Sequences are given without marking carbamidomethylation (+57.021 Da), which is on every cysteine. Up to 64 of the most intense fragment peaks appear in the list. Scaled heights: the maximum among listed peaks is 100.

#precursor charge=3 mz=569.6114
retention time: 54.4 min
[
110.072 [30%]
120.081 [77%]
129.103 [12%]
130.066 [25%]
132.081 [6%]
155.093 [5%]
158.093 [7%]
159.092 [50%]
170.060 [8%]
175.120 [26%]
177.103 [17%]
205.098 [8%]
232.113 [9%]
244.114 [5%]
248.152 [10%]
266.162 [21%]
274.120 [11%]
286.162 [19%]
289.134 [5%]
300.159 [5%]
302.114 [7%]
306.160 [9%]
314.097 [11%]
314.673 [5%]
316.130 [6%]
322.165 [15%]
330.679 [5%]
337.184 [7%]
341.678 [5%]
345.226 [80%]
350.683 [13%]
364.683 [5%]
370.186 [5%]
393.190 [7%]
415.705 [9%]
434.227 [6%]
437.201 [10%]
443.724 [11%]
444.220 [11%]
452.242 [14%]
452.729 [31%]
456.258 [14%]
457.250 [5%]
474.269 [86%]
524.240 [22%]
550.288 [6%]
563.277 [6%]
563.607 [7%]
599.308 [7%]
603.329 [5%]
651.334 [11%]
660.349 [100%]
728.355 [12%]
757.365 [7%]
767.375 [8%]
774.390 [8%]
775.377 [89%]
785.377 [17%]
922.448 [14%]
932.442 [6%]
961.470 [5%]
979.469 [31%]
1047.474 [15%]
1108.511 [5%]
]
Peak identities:
175.120: y1 +R
345.226: y3 +GL
474.269: y4 +E
660.349: y5 +W
330.679: y5^2+
775.377: y6 +N[Deamidated]
922.448: y7 +F
979.469: y8 +G
1108.511: y9 +E
266.162: b2 +HK
452.242: b3 +W
599.308: b4 +F
300.159: b4^2+
728.355: b5 +E
364.683: b5^2+
785.377: b6 +G
393.190: b6^2+
932.442: b7 +F
1047.474: b8 +N[Deamidated]
524.240: b8^2+
158.093: y1-17
456.258: y4-18
322.165: y5-17^2+
757.365: y6-18
248.152: b2-18
434.227: b3-18
563.607: p-18^3+
177.103: internal-GF-28
205.098: internal-GF
274.120: internal-N[Deamidated]W-28
302.114: internal-N[Deamidated]W
316.130: internal-WE
110.072: immonium H
120.081: immonium F
159.092: immonium W
Best match: HKWFEGFN[Deamidated]WEGLR (prob. 0.99)
Modified residues: deamidation on N8 | Molecular formula: C82H107N21O20 | Intensity explained: 75% | Backbone bonds with an ion: 10 of 12 | Protein's organism: Homo sapiens

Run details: The analysed material came from Homo sapiens. The protease used was trypsin. Peptide fragmentation: HCD.